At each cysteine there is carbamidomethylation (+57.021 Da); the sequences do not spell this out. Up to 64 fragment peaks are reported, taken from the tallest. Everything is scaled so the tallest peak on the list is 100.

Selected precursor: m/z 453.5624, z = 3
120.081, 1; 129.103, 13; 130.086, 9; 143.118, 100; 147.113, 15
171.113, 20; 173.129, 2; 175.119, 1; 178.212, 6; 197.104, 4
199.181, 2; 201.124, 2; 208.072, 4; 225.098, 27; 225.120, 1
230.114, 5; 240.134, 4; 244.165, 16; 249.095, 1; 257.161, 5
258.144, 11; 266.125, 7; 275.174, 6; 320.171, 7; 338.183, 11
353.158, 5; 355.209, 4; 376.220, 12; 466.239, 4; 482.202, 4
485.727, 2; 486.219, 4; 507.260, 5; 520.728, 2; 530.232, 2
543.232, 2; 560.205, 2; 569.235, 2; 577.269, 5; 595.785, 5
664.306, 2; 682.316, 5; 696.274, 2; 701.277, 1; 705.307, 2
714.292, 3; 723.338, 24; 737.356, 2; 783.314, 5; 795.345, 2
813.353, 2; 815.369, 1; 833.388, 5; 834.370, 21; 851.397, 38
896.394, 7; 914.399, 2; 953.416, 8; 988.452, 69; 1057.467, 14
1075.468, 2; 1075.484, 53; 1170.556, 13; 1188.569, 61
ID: GLLSHQESMTQK
Match probability: 99%
Modifications: none
Theoretical neutral mass: 1357.6660 Da
Mass error: -0.5 ppm
Measured neutral mass: 1357.665 Da
Cleavage: one end was not made by the enzyme
Annotation: 147.113 y1 | 275.174 y2 | 376.220 y3 | 507.260 y4 | 723.338 y6 | 851.397 y7 | 988.452 y8 | 1075.484 y9 | 1188.569 y10 | 171.113 b2 | 129.103 y1-H2O | 130.086 y1-NH3 | 257.161 y2-H2O | 258.144 y2-NH3 | 577.269 y5-NH3 | 833.388 y7-H2O | 834.370 y7-NH3 | 485.727 y8-H2O++ | 486.219 y8-NH3++ | 1057.467 y9-H2O | 1170.556 y10-H2O | 143.118 a2 | 173.129 internal LS-CO | 197.104 internal SH-CO | 201.124 internal LS | 225.098 internal SH | 230.114 internal TQ | 266.125 internal HQ | 320.171 internal LSH-H2O | 338.183 internal LSH | 353.158 internal SHQ | 466.239 internal LSHQ | 482.202 internal SHQE

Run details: The study's record names Spodoptera frugiperda and Trichoplusia ni. Sample details: strain: High Five; material: cells; extract: tryptic peptides, high pH reversed-phase prefractionated; method: MaxQuant Andromeda peak list, HCD FTMS. The protease used was trypsin. These are deconvoluted peaks, so an ion of higher charge, the precursor included, can appear at its 1+ m/z.